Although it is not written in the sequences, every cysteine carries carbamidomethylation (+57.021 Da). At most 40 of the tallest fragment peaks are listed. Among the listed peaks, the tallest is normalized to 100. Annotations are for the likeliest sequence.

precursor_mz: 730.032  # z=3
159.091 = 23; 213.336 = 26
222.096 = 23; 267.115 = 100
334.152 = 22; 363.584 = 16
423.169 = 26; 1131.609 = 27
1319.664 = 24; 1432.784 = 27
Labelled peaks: a2 = 267.115; y13 = 1432.784; y10 = 1131.609; b3 = 423.169; y12 = 1319.664; W immonium = 159.091
Best hit: MYQFWLSTADSDVIDRLK (0.60)
Precursor neutral mass: 2187.074 Da

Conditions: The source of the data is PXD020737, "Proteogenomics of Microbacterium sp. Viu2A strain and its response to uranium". The biological source of the sample is Microbacterium sp. Sample conditions: strain: Viu2A. Proteolysis was carried out with trypsin. Analysis was carried out on Q Exactive HF.